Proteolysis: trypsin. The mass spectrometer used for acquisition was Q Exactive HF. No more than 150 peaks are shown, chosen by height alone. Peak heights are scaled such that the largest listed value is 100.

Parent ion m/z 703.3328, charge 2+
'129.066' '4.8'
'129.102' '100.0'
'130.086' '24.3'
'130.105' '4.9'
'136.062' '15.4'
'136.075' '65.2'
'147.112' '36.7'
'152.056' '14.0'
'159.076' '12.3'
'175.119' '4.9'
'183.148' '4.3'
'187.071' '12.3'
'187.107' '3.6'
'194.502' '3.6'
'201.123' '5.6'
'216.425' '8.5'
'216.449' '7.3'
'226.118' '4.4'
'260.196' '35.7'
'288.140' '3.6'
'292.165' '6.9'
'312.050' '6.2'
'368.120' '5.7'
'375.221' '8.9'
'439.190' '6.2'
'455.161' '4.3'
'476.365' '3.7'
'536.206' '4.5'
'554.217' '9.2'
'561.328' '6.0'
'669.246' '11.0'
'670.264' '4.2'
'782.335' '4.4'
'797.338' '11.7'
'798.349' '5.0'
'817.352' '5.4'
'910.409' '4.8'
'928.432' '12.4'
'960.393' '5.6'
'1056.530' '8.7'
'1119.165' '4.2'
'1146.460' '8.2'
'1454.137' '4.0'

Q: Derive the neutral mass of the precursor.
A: 1404.651 Da, where the mass equals 2 times (m/z − 1.00728).

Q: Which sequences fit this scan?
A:
1. DAYKDDHSVDIK | 99%

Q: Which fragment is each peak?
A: y1-H2O 129.102, y1-NH3 130.086, y1-H2O 13C 130.105, immonium Y 136.075, y1 147.112, a2 159.076, b2 187.071, int(SV) 187.107, y2 260.196, int(YK) 292.165, int(DDH) 368.120, y3 375.221, int(DHSV) 439.190, y5 561.328, y8 928.432, y9 1056.530, b10 1146.460

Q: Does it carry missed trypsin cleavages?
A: 1 left uncut: after K4.

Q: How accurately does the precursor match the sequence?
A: By calculation the m/z is 703.3333, which means an error of -0.8 ppm.

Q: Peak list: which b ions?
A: b2 and b10.